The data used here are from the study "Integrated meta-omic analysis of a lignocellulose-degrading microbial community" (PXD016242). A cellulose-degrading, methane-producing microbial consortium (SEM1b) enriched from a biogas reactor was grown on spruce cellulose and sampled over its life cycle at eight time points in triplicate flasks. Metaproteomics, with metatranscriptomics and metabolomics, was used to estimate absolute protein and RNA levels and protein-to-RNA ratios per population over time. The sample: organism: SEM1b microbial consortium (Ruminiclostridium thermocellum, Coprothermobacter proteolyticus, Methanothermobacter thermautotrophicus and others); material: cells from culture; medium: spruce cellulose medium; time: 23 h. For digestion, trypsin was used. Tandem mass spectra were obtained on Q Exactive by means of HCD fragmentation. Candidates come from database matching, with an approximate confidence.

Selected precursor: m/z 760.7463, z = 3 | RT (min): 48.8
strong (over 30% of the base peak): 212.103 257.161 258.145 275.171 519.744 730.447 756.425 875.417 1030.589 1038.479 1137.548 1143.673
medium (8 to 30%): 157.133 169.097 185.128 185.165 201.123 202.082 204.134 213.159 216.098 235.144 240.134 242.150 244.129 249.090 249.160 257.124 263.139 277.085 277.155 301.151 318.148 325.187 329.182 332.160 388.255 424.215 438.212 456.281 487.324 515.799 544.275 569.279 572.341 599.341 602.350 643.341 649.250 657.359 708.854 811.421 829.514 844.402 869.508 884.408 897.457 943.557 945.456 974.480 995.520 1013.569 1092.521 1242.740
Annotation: 185.165 is internal-VI-CO, 201.123 is internal-IS, 202.082 is internal-SN, 213.159 is internal-VI, 235.144 is internal-YV-CO, 242.150 is internal-IQ, 244.129 is internal-KD, 249.090 is a2, 249.160 is internal-LY-CO, 257.161 is y2-H2O, 258.145 is y2-NH3, 263.139 is internal-YV, 275.171 is y2, 277.085 is b2, 277.155 is internal-LY, 301.151 is internal-SNV, 388.255 is y3, 438.212 is b7++, 456.281 is internal-KDVI, 487.324 is y4, 515.799 is y9++, 519.744 is b8++, 569.279 is b9++, 572.341 is y10++, 602.350 is y5, 649.250 is b5, 730.447 is y6, 811.421 is b7-CH4SO, 829.514 is y7, 875.417 is b7, 897.457 is b15++, 943.557 is y8, 974.480 is b8-CH4SO, 1013.569 is y9-NH3, 1030.589 is y9, 1038.479 is b8, 1137.548 is b9, 1143.673 is y10, 1242.740 is y11
First choice: M[Oxidation]EKEDILYVISNVKDVIQK
Assignment confidence: 0.99
PTMs: oxidation on M1
Molecular formula: C101H170N24O33S
Theoretical neutral mass: 2279.2083 Da
Error: +3.8 ppm
Explained intensity: 70%
Protein: UDP-4-keto-6-deoxy-N-acetylglucosamine 4-aminotransferase (Cthe_2221, A3DHJ4)
Organism: Acetivibrio thermocellus
Residues whose order the peaks leave open: M1-E2, K3-D5, Q18-K19